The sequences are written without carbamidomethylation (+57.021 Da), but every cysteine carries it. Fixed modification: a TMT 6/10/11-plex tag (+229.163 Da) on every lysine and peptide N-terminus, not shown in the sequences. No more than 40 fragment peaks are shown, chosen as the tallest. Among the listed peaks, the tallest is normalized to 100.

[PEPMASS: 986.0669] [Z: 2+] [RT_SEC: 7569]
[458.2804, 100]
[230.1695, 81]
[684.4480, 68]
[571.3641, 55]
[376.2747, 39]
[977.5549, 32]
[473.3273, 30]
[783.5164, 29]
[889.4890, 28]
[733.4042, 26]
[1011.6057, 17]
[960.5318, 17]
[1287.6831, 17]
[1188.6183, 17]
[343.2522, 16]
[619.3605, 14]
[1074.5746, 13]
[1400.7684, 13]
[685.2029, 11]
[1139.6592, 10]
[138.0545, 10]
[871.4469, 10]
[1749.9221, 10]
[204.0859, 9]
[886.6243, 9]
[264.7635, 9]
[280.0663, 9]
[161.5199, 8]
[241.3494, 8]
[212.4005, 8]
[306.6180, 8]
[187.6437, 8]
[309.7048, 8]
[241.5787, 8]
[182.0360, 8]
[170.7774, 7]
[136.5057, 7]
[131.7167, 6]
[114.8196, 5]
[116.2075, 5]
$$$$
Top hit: LDILVNNAGVNNEK
Assignment confidence: 0.99
Mods: only the fixed ones; Backbone bonds with an ion: 12 of 13; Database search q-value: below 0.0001; Organism: Felis catus; Stretches of unproven order: N12-E13
Matched peaks: 230.1695 tag ion | 343.2522 b1 | 376.2747 y1 | 458.2804 b2 | 571.3641 b3 | 619.3605 y3 | 684.4480 b4 | 733.4042 y4 | 783.5164 b5 | 889.4890 y6 | 960.5318 y7 | 977.5549 parent-NH3²⁺ | 1011.6057 b7 | 1074.5746 y8 | 1139.6592 b9 | 1188.6183 y9 | 1287.6831 y10 | 1400.7684 y11

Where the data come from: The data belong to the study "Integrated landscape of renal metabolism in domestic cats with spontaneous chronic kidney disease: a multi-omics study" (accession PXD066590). The biological material was derived from Felis catus. Conditions of this sample: material: kidney cortex. Enzymatic digestion was performed using trypsin. Mass spectrometer used: Orbitrap Fusion Lumos.